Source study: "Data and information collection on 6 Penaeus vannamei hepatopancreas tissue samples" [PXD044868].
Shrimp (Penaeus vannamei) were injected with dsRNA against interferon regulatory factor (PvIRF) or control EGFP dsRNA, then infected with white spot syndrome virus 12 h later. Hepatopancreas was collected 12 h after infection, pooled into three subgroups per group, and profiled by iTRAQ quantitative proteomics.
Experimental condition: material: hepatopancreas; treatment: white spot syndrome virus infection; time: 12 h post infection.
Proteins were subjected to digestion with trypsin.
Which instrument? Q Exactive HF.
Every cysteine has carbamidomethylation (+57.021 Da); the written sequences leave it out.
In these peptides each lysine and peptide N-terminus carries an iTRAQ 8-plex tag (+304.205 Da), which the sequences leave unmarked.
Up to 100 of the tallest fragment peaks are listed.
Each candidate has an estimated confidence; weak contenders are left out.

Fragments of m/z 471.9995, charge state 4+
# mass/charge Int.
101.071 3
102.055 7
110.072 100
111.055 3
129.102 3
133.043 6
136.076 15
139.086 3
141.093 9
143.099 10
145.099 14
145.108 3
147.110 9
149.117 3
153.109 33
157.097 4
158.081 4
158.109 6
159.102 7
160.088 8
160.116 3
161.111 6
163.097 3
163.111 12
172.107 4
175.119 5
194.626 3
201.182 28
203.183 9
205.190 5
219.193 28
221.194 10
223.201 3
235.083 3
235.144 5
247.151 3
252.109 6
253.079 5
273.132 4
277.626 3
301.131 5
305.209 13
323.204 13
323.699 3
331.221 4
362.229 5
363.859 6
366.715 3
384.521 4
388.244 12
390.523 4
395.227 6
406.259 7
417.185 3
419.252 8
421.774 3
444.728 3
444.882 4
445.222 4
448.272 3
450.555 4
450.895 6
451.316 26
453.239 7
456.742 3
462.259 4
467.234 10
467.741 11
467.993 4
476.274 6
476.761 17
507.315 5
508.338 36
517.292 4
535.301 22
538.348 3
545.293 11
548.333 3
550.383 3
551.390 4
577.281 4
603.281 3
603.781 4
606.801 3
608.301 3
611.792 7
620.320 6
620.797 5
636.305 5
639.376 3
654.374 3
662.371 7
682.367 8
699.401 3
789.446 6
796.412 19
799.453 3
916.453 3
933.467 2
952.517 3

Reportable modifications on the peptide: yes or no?
No modification to report.

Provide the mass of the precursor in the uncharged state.
The m/z less the proton mass (1.00728), all multiplied by 4, is 1883.969 Da.

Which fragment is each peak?
y1 = 451.32, y2 = 508.34, y3^2 = 323.20, y4^2 = 366.72, y5 = 789.45, y5^2 = 395.23, y6 = 952.52, y6^2 = 476.76, y7^2 = 545.29, y7^3 = 363.86, y9^3 = 450.90, b1 = 406.26, b2 = 535.30, b3 = 682.37, b4 = 796.41, b5 = 933.47, b5^2 = 467.23, b7^2 = 577.28, b8^2 = 620.80, b2-H2O = 517.29, b5-NH3 = 916.45, b8-H2O^2 = 611.79, a2 = 507.32, a3 = 654.37, precursor-NH3^4 = 467.74, int(NH) = 252.11, int(HY-CO) = 273.13, int(HY) = 301.13, Imm-E = 102.06, Imm-H = 110.07, Imm-Y = 136.08, tag ion = 305.21, precursor-NH3^4 M+1 = 467.99

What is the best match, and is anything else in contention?
TEFNHYGSHGK (0.99)

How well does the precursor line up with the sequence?
-2.7 ppm, based on a calculated m/z of 472.0008.

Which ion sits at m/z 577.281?
The peak at m/z 577.281 is the ion b7^2, which here means the first 7 residues (TEFNHYG), charge 2+.